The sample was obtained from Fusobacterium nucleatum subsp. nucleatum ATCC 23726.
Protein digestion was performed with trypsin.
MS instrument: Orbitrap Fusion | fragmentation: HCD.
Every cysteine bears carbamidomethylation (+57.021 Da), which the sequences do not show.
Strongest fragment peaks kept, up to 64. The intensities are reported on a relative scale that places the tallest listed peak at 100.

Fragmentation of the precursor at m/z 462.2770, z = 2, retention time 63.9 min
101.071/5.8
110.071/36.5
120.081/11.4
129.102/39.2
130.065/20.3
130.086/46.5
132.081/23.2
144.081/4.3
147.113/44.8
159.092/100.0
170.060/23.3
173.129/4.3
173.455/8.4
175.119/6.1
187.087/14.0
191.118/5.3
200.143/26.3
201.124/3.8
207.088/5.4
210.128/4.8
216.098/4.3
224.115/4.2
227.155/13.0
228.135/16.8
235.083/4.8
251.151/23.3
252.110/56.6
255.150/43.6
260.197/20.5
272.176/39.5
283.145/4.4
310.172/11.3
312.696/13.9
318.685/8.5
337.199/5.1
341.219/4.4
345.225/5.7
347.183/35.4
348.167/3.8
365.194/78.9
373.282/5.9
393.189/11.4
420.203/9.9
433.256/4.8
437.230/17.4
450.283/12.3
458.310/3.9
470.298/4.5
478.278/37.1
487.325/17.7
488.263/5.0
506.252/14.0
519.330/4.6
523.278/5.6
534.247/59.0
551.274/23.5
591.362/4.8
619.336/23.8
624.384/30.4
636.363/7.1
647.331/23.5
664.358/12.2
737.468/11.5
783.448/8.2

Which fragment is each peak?
y1 +K at 147.113 | y2 +I at 260.197 | y3 +I at 373.282 | y4 +N at 487.325 | y5 +H at 624.384 | y5++ at 312.696 | y6 +L at 737.468 | b3 +WLH at 437.230 | b4 +N at 551.274 | b5 +I at 664.358 | y1-H2O at 129.102 | y1-NH3 at 130.086 | y4-NH3 at 470.298 | b4-NH3 at 534.247 | b5-NH3 at 647.331 | a2 at 272.176 | a4 at 523.278 | a5 at 636.363 | int(HN-CO) at 224.115 | int(NI) at 228.135 | int(LH) at 251.151 | int(HN) at 252.110 | int(NII) at 341.219 | int(LHN) at 365.194 | int(LHNI) at 478.278 | H immonium at 110.071 | W immonium at 159.092

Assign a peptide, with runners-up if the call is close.
WLHNIIK (99%)

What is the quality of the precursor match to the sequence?
+0.6 ppm, based on a calculated m/z of 462.2767.

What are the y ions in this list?
y1, y2, y3, y4, y5 and y6.

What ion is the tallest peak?
Assignment for m/z 159.092: W immonium, i.e. the immonium ion of tryptophan.

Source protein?
Phosphoribosylformylglycinamidine synthase (purL, D5RA32), residues 645 to 651.